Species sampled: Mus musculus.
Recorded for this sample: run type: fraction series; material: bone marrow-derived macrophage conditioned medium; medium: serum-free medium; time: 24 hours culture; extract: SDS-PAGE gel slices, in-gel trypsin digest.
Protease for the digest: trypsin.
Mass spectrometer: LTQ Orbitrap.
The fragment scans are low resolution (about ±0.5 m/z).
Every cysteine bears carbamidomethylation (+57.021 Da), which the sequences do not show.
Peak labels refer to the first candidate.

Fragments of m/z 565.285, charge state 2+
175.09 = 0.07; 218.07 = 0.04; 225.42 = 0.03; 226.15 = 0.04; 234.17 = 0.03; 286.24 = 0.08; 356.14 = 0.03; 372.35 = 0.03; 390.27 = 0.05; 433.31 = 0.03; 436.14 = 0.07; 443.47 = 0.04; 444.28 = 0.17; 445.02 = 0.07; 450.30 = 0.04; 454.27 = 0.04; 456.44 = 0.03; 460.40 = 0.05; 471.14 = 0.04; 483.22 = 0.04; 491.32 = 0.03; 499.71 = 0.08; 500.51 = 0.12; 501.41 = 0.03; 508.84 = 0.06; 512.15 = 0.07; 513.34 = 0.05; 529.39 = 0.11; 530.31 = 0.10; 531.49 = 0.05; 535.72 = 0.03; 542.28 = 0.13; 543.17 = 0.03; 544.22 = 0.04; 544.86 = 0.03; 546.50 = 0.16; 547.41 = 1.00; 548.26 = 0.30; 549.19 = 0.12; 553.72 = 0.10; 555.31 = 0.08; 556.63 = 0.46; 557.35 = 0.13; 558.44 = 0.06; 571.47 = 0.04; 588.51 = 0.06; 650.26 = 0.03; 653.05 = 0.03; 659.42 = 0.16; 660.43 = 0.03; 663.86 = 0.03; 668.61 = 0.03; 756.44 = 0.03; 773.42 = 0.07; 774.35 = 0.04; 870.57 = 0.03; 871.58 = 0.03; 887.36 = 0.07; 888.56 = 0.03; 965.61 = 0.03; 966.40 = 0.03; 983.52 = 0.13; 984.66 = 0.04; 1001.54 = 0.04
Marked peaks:
* 460.40 = y4
* 659.42 = y6
* 773.42 = y7
* 444.28 = y8^2+
* 508.84 = y9^2+
* 471.14 = b4
* 542.28 = b5
* 983.52 = b9
* 870.57 = y8-17
* 454.27 = b4-17
* 966.40 = b9-17
* 556.63 = precursor-18^2+
* 543.17 = b5 iso1
* 660.43 = y6 iso1
* 774.35 = y7 iso1
* 984.66 = b9 iso1
Ranked matches: {"(ac)-AENNAQNKAK": "99%"}
Theoretical neutral mass: 1128.5523 Da
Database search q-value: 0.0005
Protein: Motile sperm domain-containing protein 2 (Mospd2, Q9CWP6)
Protein positions: 2-11
Neutral mass: 1128.555 Da